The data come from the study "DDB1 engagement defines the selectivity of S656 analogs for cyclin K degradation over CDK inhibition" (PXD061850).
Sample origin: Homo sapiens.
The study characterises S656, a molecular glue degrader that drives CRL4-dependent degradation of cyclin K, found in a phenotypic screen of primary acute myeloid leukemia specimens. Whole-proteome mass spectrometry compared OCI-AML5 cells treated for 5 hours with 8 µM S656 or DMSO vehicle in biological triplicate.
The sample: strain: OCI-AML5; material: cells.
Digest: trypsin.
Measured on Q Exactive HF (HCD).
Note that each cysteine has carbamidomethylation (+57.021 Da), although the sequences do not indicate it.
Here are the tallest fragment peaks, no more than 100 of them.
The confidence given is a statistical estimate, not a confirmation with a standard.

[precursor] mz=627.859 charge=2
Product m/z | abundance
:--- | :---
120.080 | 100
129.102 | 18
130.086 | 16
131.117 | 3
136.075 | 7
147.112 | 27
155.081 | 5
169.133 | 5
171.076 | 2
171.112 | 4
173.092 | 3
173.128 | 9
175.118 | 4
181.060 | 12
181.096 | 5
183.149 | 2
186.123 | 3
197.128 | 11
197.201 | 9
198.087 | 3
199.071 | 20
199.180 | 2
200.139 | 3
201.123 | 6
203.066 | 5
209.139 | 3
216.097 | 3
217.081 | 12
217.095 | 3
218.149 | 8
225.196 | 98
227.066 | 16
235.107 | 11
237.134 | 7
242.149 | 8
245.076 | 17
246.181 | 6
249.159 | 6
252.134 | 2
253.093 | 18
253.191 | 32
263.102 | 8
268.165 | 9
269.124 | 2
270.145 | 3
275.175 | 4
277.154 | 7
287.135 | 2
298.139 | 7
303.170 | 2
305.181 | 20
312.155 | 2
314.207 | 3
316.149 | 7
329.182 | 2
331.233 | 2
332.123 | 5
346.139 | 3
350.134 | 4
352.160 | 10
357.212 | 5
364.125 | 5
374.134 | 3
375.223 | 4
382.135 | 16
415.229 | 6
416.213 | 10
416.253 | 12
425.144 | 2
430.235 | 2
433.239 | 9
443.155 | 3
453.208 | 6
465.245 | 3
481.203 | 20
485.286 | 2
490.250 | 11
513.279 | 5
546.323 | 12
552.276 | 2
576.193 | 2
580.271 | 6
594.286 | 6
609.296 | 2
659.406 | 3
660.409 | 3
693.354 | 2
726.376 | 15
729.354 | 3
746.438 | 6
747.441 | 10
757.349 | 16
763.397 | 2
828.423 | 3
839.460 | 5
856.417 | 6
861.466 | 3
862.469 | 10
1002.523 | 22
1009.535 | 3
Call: (+26.02)-IIYIVHDEVK
Chance of being right: 85%
Other possibilities: -
Theoretical neutral mass: 1253.7020 Da
Explained intensity: 38%
Bond coverage: 7 of 9
Source protein: Proteasome subunit alpha type-3 (PSMA3, P25788)
Position in protein: 197-206
Observed mass: 1253.703 Da
Fragment assignments: [(129.102, "y1-H2O"), (130.086, "y1-NH3"), (136.075, "imm Y"), (147.112, "y1"), (225.196, "a2"), (246.181, "y2"), (253.191, "b2"), (352.160, "VHD internal"), (357.212, "y3-H2O"), (364.125, "HDE-H2O internal"), (375.223, "y3"), (382.135, "HDE internal"), (416.253, "b3"), (465.245, "IVHD internal"), (481.203, "VHDE internal"), (490.250, "y4"), (513.279, "YIVH internal"), (609.296, "y5-H2O"), (726.376, "y6"), (839.460, "y7"), (1002.523, "y8"), (1009.535, "b8")]